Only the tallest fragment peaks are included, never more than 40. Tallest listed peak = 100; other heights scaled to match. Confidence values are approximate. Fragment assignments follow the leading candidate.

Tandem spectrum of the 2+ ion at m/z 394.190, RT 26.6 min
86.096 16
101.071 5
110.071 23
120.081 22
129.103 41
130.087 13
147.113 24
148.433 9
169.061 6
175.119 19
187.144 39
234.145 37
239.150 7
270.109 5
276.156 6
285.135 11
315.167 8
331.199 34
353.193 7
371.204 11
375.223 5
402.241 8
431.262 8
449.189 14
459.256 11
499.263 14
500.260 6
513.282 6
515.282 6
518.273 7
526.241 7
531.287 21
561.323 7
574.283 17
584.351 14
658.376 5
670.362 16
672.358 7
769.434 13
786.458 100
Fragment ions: 147.113 (y1) | 234.145 (y2) | 371.204 (y3) | 518.273 (y4) | 169.061 (b2) | 270.109 (b3) | 129.103 (y1-H2O) | 130.087 (y1-NH3) | 353.193 (y3-H2O) | 500.260 (y4-H2O) | 101.071 (imm. Q) | 110.071 (imm. H) | 120.081 (imm. F)
Interpretation: [-17.0265]-QGTFHSK
Est. probability: 99%
Also possible: none in contention
Explained intensity: 33%
Bonds covered: 5 of 6
Measured neutral mass: 786.365 Da
Order not shown by the fragments: Q1-G2

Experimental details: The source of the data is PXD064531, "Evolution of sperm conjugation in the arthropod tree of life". Sample conditions: organism: Cuerna striata; material: spermatostyles (pooled from several males); extract: SDS-PAGE gel slice, in-gel tryptic digest; fraction: gel slice 3. The protein sample was treated with trypsin for digestion. Acquired on Orbitrap Fusion Lumos.